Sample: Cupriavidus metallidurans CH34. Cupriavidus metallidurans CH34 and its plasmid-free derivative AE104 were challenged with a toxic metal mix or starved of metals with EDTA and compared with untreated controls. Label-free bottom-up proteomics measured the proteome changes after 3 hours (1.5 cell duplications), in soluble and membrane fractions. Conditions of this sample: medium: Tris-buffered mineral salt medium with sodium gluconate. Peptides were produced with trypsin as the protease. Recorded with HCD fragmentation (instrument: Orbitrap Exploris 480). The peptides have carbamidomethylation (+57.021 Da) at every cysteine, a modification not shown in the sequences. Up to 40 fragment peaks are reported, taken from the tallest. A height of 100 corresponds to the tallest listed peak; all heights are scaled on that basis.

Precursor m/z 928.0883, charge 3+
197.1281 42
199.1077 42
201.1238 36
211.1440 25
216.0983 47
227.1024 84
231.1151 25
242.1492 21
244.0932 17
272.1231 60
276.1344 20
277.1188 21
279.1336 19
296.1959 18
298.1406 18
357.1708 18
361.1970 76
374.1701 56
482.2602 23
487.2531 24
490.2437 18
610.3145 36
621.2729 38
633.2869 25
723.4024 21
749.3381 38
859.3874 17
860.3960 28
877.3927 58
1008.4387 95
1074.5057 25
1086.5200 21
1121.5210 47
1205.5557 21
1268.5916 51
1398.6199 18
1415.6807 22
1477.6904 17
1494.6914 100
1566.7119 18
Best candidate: GVDIQAESNTAMAPEFLMQQMEWR [90%]
Chemical formula: C119H184N32O39S3; Precursor error: -4.7 ppm; Cleavages seen: 10 of 23; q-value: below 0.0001; Protein: Co-chaperone protein HscB homolog (hscB, Q1LPL2); Position in protein: 78-101; Taxon: Cupriavidus metallidurans; Observed mass: 2781.243 Da; Order not shown by the fragments: G1-D3, I4-A13, P14-E15, W23-R24
Labelled peaks: 199.1077 int. PE-CO | 216.0983 int. NT | 227.1024 int. PE | 242.1492 int. IQ | 272.1231 b3 | 277.1188 int. EF | 298.1406 int. APE | 361.1970 y2 | 374.1701 int. PEF | 487.2531 int. PEFL | 490.2437 y3 | 621.2729 y4 | 749.3381 y5 | 859.3874 y6-H2O | 877.3927 y6 | 1008.4387 y7 | 1121.5210 y8 | 1268.5916 y9 | 1494.6914 y11